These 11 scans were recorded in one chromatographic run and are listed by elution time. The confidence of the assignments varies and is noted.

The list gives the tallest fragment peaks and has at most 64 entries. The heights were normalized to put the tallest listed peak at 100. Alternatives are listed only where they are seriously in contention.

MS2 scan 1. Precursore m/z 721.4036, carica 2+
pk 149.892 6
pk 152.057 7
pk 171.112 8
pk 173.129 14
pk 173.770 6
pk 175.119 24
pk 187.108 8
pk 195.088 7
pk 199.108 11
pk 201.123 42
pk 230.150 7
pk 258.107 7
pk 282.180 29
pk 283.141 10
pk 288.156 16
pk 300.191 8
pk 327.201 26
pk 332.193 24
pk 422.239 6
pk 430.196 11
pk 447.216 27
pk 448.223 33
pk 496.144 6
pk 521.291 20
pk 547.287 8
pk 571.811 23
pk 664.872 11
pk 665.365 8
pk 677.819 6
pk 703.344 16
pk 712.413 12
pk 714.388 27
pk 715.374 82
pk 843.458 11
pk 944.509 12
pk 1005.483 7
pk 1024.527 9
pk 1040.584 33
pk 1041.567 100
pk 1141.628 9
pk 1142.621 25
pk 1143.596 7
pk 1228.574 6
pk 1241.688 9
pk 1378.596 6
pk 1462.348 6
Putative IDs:
* ISVTPTKPLSNQ(+0.98)R	tentative
* ISVTPTKPLSN(+0.98)QR	doubtful
Measured neutral mass: 1440.793 Da
Matched peaks (first sequence): internal TP-CO = 171.11, a2 = 173.13, y1 = 175.12, internal SV = 187.11, internal TP = 199.11, b2 = 201.12, internal TK = 230.15, b3-H2O = 282.18, internal SVT = 288.16, b3 = 300.19, internal PTK = 327.20, y7^2+ = 422.24, y9^2+ = 521.29, y10^2+ = 571.81, y12^2+ = 664.87, y6 = 715.37, y7 = 843.46, y8 = 944.51, y9 = 1041.57, y10 = 1142.62, y11 = 1241.69

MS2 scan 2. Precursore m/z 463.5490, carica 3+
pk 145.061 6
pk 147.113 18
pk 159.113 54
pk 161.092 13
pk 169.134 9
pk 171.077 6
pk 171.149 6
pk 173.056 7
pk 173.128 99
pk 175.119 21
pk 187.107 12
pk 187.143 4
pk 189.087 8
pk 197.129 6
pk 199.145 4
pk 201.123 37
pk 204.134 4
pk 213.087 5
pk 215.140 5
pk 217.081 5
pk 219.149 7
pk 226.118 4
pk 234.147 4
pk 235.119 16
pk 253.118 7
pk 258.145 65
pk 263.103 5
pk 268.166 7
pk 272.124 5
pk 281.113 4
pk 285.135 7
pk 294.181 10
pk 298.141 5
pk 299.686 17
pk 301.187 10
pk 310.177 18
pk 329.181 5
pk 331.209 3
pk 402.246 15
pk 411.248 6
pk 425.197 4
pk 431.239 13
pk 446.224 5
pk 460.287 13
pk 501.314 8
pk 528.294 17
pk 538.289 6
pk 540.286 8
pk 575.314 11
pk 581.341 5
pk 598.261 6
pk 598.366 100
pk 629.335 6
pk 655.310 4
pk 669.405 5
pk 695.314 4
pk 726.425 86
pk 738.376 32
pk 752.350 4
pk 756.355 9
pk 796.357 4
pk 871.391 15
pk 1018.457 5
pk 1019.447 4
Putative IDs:
* GDVVFDTDEHVR	fairly confident
Precursor error: -8.4 ppm
Intensity explained: 9%
Measured neutral mass: 1387.625 Da
Matched peaks: a2 = 145.06, b2 = 173.06, y1 = 175.12, b3 = 272.12, y3 = 411.25, y4 = 540.29, y5 = 655.31, y6 = 756.36, y7 = 871.39, y8 = 1018.46

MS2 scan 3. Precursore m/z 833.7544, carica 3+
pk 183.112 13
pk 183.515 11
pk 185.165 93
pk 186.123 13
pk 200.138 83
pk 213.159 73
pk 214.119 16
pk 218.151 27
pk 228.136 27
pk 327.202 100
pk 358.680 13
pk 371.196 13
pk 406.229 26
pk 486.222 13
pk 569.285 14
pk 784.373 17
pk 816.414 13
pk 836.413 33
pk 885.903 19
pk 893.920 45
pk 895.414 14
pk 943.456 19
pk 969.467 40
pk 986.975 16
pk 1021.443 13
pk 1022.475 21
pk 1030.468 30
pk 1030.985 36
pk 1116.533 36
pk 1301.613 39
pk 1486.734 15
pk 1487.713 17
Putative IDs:
* IVNISSVNGQK(+58.01)GQFGQTNYSTAK	leaning
Measured neutral mass: 2498.241 Da
Matched peaks: a2 = 185.17, internal VN-CO = 186.12, y2-H2O = 200.14, b2 = 213.16, internal VN = 214.12, y2 = 218.15, internal NI = 228.14, b3 = 327.20, y4 = 406.23, y16^2+ = 893.92, y8-NH3 = 895.41, y17^2+ = 943.46, y9 = 969.47, y18^2+ = 986.98, y10 = 1116.53, y12 = 1301.61, y13 = 1487.71

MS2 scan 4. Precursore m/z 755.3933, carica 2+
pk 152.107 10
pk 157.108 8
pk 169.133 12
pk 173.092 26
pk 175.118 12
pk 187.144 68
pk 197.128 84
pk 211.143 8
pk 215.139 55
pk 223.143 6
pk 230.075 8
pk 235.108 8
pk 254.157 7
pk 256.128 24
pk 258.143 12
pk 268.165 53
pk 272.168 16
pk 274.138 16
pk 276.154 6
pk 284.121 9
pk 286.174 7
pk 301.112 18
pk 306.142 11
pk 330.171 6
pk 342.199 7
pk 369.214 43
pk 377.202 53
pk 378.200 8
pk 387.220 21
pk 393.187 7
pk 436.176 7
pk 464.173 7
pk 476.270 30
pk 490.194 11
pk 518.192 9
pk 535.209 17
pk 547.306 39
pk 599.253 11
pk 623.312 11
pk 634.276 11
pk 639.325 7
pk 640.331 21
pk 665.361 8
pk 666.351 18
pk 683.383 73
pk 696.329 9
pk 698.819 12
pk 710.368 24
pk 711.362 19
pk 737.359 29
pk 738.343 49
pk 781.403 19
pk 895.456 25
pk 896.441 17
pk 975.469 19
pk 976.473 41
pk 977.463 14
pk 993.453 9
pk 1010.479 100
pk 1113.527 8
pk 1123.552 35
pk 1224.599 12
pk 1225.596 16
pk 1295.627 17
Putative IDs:
* LTATLNN(+0.98)AYAVTEK	tentative
* LTATLN(+0.98)NAYAVTEK	tentative
Measured neutral mass: 1508.772 Da
Matched peaks (first sequence): internal TA = 173.09, a2 = 187.14, b2-H2O = 197.13, b2 = 215.14, internal NN(+0.98) = 230.08, internal AY = 235.11, internal TAT-H2O = 256.13, y2-H2O = 258.14, b3-H2O = 268.17, internal TAT = 274.14, y2 = 276.15, b3 = 286.17, internal NN(+0.98)A = 301.11, internal AYA = 306.14, b4-H2O = 369.21, y3 = 377.20, b4 = 387.22, internal NN(+0.98)AY = 464.17, y4 = 476.27, y5 = 547.31, y12-H2O^2+ = 639.33, y6 = 710.37, b7-H2O = 711.36, y7 = 781.40, y8 = 896.44, y9-NH3 = 993.45, y9 = 1010.48, y10 = 1123.55, y11 = 1224.60, y11 13C = 1225.60, y12 = 1295.63

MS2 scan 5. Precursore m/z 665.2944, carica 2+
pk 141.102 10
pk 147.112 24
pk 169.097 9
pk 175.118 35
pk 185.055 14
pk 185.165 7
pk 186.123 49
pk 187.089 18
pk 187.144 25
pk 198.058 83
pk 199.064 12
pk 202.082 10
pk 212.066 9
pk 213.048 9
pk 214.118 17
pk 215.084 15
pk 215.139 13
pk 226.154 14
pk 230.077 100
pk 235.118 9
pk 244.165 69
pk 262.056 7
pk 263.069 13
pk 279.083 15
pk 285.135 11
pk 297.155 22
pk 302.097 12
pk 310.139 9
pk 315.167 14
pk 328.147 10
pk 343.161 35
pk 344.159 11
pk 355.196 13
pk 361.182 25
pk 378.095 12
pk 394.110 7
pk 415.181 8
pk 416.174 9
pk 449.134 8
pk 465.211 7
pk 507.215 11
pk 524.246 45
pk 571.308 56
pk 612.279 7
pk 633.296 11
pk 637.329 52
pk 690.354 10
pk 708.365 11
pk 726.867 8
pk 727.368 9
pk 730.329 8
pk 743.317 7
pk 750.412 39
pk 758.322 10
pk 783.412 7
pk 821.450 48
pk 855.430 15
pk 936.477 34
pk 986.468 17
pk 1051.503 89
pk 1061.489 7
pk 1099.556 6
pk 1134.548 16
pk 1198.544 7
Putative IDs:
* MM(+15.99)DDALLYGER	fairly confident
* M(+15.99)MDDALLYGER	doubtful
Precursor error: +0.1 ppm
Intensity explained: 38%
Measured neutral mass: 1328.574 Da
Matched peaks (first sequence): y1 = 175.12, b2-CH4SO = 215.08, b2 = 279.08, internal DDA = 302.10, y3-NH3 = 344.16, y3 = 361.18, internal M(+15.99)DD = 378.10, b3 = 394.11, internal DDAL = 415.18, internal M(+15.99)DDA = 449.13, y4-NH3 = 507.22, y4 = 524.25, precursor-CH4SO^2+ = 633.30, y5 = 637.33, y6 = 750.41, y7 = 821.45, y8 = 936.48, y9 = 1051.50, y10-CH4SO = 1134.55, y10 = 1198.54

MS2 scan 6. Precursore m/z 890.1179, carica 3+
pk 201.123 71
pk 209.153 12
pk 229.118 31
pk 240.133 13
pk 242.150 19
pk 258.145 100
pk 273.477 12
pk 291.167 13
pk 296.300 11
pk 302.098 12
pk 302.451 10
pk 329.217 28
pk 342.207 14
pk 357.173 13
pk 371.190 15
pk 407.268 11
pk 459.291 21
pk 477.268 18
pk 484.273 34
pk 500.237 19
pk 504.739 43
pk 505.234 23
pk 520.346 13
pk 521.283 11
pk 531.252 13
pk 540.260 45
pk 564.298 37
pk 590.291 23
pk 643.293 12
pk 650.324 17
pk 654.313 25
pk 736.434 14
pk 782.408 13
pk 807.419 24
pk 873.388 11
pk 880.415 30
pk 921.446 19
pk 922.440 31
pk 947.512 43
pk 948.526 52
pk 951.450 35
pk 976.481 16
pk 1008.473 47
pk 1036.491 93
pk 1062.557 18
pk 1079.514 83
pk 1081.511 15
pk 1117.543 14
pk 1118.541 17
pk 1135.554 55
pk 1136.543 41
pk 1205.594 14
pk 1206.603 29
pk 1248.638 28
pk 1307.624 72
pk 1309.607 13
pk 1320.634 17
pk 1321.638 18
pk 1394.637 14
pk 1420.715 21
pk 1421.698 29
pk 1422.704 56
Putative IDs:
* AAVAHAETEAGAIDILVNN(+0.98)SGVSTTQK	fairly confident
* AAVAHAETEAGAIDILVN(+0.98)NSGVSTTQK	doubtful
Precursor error: -1.2 ppm
Intensity explained: 58%
Measured neutral mass: 2667.332 Da
Matched peaks (first sequence): internal ID-CO = 201.12, internal ID = 229.12, b3 = 242.15, y2-NH3 = 258.15, y4 = 477.27, b11^2+ = 504.74, b6 = 521.28, b12-H2O^2+ = 531.25, b12^2+ = 540.26, y5 = 564.30, b7 = 650.32, b14^2+ = 654.31, y8 = 807.42, b9 = 880.42, y9 = 922.44, b10 = 951.45, b11 = 1008.47, y10 = 1036.49, b12 = 1079.51, y11-H2O = 1117.54, y11-NH3 = 1118.54, y11 = 1135.55, y24-NH3^2+ = 1205.59, y12 = 1248.64, b14 = 1307.62, b15 = 1420.72

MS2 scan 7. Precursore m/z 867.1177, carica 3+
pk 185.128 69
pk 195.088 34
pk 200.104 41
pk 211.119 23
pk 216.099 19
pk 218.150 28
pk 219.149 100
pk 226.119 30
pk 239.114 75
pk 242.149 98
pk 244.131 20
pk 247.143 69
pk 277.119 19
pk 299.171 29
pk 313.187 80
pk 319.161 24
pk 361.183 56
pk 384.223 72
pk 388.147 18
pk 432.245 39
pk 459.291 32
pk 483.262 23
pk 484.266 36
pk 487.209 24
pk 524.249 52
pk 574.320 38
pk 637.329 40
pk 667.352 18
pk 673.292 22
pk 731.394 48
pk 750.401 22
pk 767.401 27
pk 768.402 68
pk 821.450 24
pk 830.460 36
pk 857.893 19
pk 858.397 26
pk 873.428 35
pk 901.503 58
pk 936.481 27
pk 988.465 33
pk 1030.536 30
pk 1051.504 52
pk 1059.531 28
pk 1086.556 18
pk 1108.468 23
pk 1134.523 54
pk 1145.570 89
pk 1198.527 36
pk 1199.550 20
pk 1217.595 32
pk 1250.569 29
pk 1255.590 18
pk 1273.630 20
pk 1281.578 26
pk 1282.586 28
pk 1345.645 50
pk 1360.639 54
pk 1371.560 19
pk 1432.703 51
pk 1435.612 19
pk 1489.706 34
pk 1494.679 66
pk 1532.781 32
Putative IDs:
* ALQAVVGGSADVVSGAYEHTIN(+0.98)LQAK	fairly confident
Precursor error: +0.9 ppm
Intensity explained: 18%
Measured neutral mass: 2598.331 Da
Matched peaks: b2 = 185.13, y2 = 218.15, b3 = 313.19, b4 = 384.22, y4 = 459.29, y5 = 574.32, y16^2+ = 873.43, y10 = 1217.60, y13 = 1432.70

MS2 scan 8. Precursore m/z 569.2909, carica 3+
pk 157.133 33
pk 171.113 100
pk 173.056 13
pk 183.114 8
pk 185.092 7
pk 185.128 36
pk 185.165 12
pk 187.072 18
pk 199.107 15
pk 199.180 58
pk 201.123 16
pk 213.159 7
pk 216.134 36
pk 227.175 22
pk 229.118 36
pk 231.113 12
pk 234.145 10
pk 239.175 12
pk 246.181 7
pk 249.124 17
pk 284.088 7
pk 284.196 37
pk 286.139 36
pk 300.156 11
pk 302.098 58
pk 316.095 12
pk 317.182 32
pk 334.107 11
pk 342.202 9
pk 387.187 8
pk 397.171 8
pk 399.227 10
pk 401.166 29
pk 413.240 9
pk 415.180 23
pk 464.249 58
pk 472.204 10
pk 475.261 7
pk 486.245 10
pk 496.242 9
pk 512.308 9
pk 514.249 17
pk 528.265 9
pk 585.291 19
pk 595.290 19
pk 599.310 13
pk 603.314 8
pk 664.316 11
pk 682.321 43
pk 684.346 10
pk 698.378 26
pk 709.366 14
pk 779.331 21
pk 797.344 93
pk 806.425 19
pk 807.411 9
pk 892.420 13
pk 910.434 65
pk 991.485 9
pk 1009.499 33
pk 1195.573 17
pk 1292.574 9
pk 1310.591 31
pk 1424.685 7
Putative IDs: not identified
Measured neutral mass: 1704.851 Da

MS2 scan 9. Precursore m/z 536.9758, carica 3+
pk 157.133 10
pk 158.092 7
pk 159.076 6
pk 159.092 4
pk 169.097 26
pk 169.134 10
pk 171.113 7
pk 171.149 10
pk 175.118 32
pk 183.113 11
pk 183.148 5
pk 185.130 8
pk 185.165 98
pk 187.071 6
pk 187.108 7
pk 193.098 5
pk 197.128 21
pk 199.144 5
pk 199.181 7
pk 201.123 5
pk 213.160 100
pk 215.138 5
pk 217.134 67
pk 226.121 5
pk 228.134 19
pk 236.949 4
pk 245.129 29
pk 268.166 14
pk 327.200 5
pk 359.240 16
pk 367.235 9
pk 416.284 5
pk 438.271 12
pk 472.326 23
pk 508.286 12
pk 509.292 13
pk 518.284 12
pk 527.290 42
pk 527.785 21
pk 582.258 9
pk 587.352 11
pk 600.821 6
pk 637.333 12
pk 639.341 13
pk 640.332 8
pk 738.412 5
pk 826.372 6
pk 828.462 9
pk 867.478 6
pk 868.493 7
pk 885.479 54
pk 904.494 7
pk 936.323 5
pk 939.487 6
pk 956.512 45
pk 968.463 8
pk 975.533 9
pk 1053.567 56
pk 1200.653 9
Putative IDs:
* LVVPFPAGGT(-18.01)TDILAR	tentative
* LVVPFPAGGTT(-18.01)DILAR	doubtful
Measured neutral mass: 1607.906 Da
Matched peaks (first sequence): internal LA-CO = 157.13, y1-NH3 = 158.09, internal PA = 169.10, internal VP-CO = 169.13, internal VV-CO = 171.15, y1 = 175.12, internal LA = 185.13, a2 = 185.17, internal VP = 197.13, internal VV = 199.14, b2 = 213.16, internal PF-CO = 217.13, internal PAG = 226.12, internal PF = 245.13, y3 = 359.24, y4 = 472.33, y11-H2O^2+ = 518.28, y11^2+ = 527.29, y5 = 587.35, y12^2+ = 600.82, y13-H2O^2+ = 640.33, y8 = 828.46, y9-H2O = 867.48, y9 = 885.48, y10-NH3 = 939.49, y10 = 956.51, y11 = 1053.57, y12 = 1200.65

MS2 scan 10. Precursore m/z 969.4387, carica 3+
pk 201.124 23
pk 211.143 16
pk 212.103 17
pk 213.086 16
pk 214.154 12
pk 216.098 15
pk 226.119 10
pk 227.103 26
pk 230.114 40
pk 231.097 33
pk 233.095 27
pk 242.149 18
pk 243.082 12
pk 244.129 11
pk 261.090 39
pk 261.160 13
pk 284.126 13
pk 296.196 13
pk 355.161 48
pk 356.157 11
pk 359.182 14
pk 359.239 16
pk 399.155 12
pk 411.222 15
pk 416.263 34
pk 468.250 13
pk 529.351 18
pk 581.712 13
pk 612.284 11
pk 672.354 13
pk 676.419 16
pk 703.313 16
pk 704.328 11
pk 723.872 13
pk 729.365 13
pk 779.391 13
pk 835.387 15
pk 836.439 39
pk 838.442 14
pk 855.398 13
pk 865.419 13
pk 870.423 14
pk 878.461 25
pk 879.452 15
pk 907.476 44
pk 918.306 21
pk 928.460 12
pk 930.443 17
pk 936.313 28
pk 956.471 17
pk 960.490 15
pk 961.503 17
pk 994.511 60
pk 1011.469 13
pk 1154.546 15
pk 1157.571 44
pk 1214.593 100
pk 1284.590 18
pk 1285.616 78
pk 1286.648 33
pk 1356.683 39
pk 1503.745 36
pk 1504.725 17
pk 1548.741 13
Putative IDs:
* EMGGSGN(+0.98)GMNPEQLFAAGYSAC(+57.02)FLGAIR	leaning
* EMGGSGNGMN(+0.98)PEQLFAAGYSAC(+57.02)FLGAIR	doubtful
Measured neutral mass: 2905.294 Da
Matched peaks (first sequence): internal NP = 212.10, internal QL-CO = 214.15, internal PE = 227.10, a2 = 233.10, internal QL = 242.15, b2-H2O = 243.08, b2 = 261.09, internal LF = 261.16, internal PEQ = 355.16, y3 = 359.24, y4 = 416.26, y5 = 529.35, y6 = 676.42, y7 = 836.44, y8 = 907.48, b10-H2O = 918.31, y17-H2O^2+ = 928.46, b10 = 936.31, y9 = 994.51, y10 = 1157.57, y11 = 1214.59, y12 = 1285.62, y13 = 1356.68, y14 = 1503.75

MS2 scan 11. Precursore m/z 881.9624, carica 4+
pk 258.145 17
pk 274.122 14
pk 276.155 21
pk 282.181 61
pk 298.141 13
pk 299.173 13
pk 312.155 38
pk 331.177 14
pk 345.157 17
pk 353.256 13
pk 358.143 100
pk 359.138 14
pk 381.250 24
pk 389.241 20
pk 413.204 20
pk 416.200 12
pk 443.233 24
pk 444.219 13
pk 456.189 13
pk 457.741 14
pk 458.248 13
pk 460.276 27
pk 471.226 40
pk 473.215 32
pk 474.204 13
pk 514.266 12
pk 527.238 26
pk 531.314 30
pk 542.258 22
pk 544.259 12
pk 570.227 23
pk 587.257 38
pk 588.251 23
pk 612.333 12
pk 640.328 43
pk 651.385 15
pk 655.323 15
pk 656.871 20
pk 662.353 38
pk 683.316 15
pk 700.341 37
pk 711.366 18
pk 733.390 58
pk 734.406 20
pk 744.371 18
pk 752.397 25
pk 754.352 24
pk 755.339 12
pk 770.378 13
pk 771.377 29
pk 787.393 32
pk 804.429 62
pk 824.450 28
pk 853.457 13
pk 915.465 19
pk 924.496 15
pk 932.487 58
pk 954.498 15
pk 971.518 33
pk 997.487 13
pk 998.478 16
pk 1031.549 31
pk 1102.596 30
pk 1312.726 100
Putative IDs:
* LAPVDTNLFPGGFNNLAPEMLPLAVQAAMAAIEK at M+1	leaning
* LAPVDTNLFPGGFN(+0.98)NLAPEMLPLAVQAAMAAIEK	doubtful
* LAPVDTNLFPGGFNN(+0.98)LAPEMLPLAVQAAMAAIEK	doubtful
Measured neutral mass: 3523.820 Da (M+1 peak)
Matched peaks (first sequence): y2-H2O = 258.15, internal AAM = 274.12, y2 = 276.16, b3 = 282.18, internal APE = 298.14, internal NLA = 299.17, internal PVD = 312.16, internal AAMA = 345.16, a4 = 353.26, internal PEM = 358.14, b4 = 381.25, y3 = 389.24, internal PVDT = 413.20, y9-H2O^2+ = 457.74, y4 = 460.28, internal PEML = 471.23, internal PGGFN = 473.22, y5 = 531.31, internal PGGFNN = 587.26, internal PVDTNL = 640.33, y13^2+ = 656.87, y6 = 662.35, b7 = 711.37, y7 = 733.39, y8-NH3 = 787.39, y8 = 804.43, b8 = 824.45, y9-NH3 = 915.47, y9 = 932.49, b9-NH3 = 954.50, b9 = 971.52, y10 = 1031.55, y11 = 1102.60, y13 = 1312.73

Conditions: Origin (species): Cupriavidus metallidurans CH34. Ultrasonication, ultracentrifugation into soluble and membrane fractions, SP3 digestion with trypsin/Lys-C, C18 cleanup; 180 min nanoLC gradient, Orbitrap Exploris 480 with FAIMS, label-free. Experimental condition: medium: Tris-buffered mineral salt medium with sodium gluconate. Protein digestion was performed with trypsin. Spectra from Orbitrap Exploris 480, fragmentation method HCD.